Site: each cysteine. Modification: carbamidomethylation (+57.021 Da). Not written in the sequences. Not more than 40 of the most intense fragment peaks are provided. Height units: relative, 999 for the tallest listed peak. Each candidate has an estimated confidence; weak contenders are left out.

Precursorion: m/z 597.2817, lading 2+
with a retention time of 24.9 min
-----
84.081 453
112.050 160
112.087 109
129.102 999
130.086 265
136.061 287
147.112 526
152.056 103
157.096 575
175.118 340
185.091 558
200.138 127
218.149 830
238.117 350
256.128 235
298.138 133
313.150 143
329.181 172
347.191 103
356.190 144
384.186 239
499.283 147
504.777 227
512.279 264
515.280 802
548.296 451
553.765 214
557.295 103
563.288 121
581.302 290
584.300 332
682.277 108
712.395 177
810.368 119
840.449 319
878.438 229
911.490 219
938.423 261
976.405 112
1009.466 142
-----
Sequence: SPAGAKS[Phospho]PAEAK (prob. 99%)
PTMs: phosphorylation on S7
Formula: C47H81N14O20P
Share of listed intensity explained: 88%
Backbone bonds with an ion: 10 of 11
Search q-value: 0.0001
Source protein: Neurofilament heavy polypeptide (Nefh, P16884)
Species: Rattus norvegicus
Neutral mass: 1192.549 Da
Order not shown by the fragments: P8-A9
Labelled peaks:
immonium K-NH3: 84.08
y1-H2O: 129.10
y1-NH3: 130.09
y1: 147.11
a2: 157.10
b2: 185.09
y2-H2O: 200.14
y2: 218.15
b3-H2O: 238.12
b3: 256.13
int. PAE: 298.14
b4: 313.15
y3-H2O: 329.18
y3: 347.19
a5: 356.19
b5: 384.19
y11-H3PO4++: 504.78
b6: 512.28
y5: 515.28
parent-H3PO4++: 548.30
y11++: 553.77
b7-H3PO4: 581.30
y6-H3PO4: 584.30
y6: 682.28
y7-H3PO4: 712.40
y7: 810.37
y9-H3PO4: 840.45
b10-H3PO4: 878.44
y10-H3PO4: 911.49
y9: 938.42
b10: 976.41
y10: 1009.47

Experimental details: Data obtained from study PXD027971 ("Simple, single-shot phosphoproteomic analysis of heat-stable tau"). The study covers Macaca mulatta and Rattus norvegicus. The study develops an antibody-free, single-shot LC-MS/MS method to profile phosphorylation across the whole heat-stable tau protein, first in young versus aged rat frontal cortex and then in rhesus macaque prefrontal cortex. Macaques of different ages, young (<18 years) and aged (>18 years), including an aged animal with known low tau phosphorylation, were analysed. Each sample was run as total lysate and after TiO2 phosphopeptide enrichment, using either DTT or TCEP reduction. enzyme=trypsin. The experiment used Q Exactive as its mass spectrometer.